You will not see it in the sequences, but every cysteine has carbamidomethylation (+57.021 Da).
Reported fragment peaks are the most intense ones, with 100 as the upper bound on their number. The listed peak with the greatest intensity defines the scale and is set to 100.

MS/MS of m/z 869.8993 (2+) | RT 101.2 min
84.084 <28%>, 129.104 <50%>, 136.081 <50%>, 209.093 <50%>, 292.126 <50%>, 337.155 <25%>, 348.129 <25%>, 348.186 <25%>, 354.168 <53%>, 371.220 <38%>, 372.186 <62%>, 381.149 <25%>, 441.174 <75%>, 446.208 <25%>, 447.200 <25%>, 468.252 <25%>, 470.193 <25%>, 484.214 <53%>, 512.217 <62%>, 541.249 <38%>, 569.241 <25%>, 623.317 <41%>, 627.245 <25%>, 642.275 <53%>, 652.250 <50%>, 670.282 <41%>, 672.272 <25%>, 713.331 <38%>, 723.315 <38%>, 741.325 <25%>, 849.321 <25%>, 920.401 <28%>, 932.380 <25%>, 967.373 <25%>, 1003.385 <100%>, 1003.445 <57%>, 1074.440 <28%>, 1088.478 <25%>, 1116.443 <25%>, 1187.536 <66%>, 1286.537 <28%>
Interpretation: ASTDHGTAFDIAYQNK
Confidence in the match: 0.90
Precursor mass error: -6.8 ppm
Backbone bonds with an ion: 6 of 15
Taxon: Helicobacter pylori
Order not shown by the fragments: A1-H5, F9-I11, Y13-K16
What each peak is: y(5) 623.317; b(5) 512.217; b(6) 569.241; b(7) 670.282; b(8) 741.325; b(12) 1187.536; y(1)-H2O 129.104; y(3)-NH3 372.186; b(8)-H2O 723.315; a(8) 713.331; internal STDH 441.174

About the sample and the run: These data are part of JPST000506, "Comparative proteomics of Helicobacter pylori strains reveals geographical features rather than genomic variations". Sample conditions: organism: Helicobacter pylori. Digestion protease: trypsin.